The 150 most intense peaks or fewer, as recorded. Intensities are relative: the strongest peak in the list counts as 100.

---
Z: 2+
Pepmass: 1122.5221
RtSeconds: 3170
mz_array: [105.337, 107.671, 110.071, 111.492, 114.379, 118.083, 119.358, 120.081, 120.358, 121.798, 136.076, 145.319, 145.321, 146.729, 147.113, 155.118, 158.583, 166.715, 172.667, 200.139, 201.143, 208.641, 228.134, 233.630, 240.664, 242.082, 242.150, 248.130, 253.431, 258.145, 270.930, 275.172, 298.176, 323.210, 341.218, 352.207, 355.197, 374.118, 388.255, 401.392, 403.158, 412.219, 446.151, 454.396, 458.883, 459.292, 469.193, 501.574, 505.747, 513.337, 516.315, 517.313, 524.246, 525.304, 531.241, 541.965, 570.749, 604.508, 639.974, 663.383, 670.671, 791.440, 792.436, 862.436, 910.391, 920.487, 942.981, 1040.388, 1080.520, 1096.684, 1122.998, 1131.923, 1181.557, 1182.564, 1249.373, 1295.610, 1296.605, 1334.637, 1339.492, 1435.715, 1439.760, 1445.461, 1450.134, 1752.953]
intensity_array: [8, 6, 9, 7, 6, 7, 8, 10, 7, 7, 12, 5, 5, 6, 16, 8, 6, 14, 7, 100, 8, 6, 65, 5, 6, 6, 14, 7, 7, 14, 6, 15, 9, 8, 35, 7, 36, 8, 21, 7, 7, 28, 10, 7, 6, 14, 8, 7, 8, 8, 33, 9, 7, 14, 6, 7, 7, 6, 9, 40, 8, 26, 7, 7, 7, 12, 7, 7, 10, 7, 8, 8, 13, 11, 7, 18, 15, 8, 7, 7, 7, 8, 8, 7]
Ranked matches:
- NLLNSEDYNTC(+57.02)EGAFGALQK [99%]
Modifications: carbamidomethylation on C11
Calculated mass: 2243.0165 Da
Error: +5.9 ppm
Bond coverage: 13 of 19
Protein match: Transportin-2 (TNPO2, O14787)
Residues: 133-152
Ions assigned: 147.113 -> y1 +K | 275.172 -> y2 +Q | 388.255 -> y3 +L | 459.292 -> y4 +A | 516.315 -> y5 +G | 663.383 -> y6 +F | 791.440 -> y8 +GA | 920.487 -> y9 +E | 1080.520 -> y10 +C(+57.02) | 1181.557 -> y11 +T | 1295.610 -> y12 +N | 228.134 -> b2 +NL | 341.218 -> b3 +L | 258.145 -> y2-NH3 | 323.210 -> b3-H2O | 200.139 -> a2 | 242.150 -> internal LQ | 446.151 -> internal NSED | 120.081 -> immonium F | 136.076 -> immonium Y | 201.143 -> a2 isotope | 1182.564 -> y11 isotope | 1296.605 -> y12 isotope

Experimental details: Source organism: Homo sapiens. Conditions of this sample: clinical group: histologically normal; time: adult; material: lung; extract: basic reversed-phase peptide fractionation; method: basic reversed-phase fractionation, LTQ Orbitrap Velos; fraction: 10. Fragmentation = HCD.